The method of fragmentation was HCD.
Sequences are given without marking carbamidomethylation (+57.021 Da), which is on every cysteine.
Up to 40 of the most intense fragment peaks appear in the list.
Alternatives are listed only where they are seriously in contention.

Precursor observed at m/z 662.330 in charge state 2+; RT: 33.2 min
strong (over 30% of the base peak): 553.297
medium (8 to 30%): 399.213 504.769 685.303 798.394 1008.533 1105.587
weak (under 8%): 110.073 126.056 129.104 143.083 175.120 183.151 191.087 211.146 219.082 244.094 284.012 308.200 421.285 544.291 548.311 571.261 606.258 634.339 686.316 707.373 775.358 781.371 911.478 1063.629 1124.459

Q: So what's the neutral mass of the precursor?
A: Mass (neutral) 1322.645 Da, computed as (m/z − 1.00728) × 2.

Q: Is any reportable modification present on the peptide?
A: The answer is no.

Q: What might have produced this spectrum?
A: SMPPIINGDHSR (0.99)

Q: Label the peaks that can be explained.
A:
imm. H: 110.073
y1: 175.120
internal PI-28: 183.151
a2: 191.087
internal PI: 211.146
b2: 219.082
internal PPI: 308.200
y3: 399.213
internal PPII: 421.285
y9^2: 504.769
y10-18^2: 544.291
y10^2: 553.297
y5: 571.261
y6: 685.303
y7-17: 781.371
y7: 798.394
y8: 911.478
y9: 1008.533
y10: 1105.587

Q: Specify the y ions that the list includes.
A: y1, y3, y5, y6, y7, y8, y9 and y10.

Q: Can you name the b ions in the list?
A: b2.